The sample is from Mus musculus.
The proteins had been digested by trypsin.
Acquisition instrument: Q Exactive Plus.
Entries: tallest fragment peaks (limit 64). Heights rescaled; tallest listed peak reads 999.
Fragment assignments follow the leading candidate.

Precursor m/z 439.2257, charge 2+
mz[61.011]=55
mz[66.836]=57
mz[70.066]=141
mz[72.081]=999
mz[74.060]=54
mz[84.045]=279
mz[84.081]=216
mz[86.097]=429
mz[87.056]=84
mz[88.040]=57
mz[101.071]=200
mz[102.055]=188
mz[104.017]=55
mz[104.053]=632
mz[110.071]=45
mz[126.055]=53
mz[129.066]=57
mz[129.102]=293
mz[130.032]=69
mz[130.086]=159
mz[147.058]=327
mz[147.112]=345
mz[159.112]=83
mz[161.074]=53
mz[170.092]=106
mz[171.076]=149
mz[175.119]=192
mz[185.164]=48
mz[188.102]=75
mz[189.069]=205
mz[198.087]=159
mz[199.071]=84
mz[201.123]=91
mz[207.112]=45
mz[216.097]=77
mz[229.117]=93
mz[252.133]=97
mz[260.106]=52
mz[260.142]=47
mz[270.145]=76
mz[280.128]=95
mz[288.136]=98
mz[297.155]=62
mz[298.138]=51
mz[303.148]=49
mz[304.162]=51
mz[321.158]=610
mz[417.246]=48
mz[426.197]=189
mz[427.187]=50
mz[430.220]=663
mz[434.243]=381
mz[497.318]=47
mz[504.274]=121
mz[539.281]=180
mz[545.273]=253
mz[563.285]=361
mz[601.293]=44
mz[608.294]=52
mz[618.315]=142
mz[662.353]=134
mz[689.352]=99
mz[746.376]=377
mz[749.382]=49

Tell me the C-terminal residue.
The residue is lysine (K).

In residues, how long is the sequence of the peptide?
Residue count: 7.

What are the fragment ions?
[(147.112, "y1"), (321.158, "y2"), (434.243, "y3"), (563.285, "y4"), (662.353, "y5"), (749.382, "y6"), (216.097, "b2"), (129.102, "y1-H2O"), (130.086, "y1-NH3"), (303.148, "y2-H2O"), (545.273, "y4-H2O"), (198.087, "b2-H2O"), (199.071, "b2-NH3"), (297.155, "b3-H2O"), (298.138, "b3-NH3"), (426.197, "b4-H2O"), (539.281, "b5-H2O"), (101.071, "a1"), (188.102, "a2"), (430.220, "precursor-H2O 2+"), (201.123, "internal VE-CO"), (229.117, "internal VE"), (260.142, "internal LC[Propionamide]-CO"), (288.136, "internal LC[Propionamide]"), (72.081, "immonium V"), (84.045, "immonium E-H2O"), (84.081, "immonium K-NH3"), (86.097, "immonium L/I"), (102.055, "immonium E")]

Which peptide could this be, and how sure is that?
1. QSVELC[Propionamide]K (very likely)

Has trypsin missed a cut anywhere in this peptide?
None present.

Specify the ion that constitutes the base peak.
What appears at m/z 72.081 is immonium V, namely the immonium ion of valine.

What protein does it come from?
Clathrin heavy chain 1 (Cltc, Q68FD5), residues 1523 to 1529; it is shared, with other genes numbering 1.

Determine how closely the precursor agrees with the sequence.
By calculation the m/z is 439.2260, which means an error of -0.7 ppm.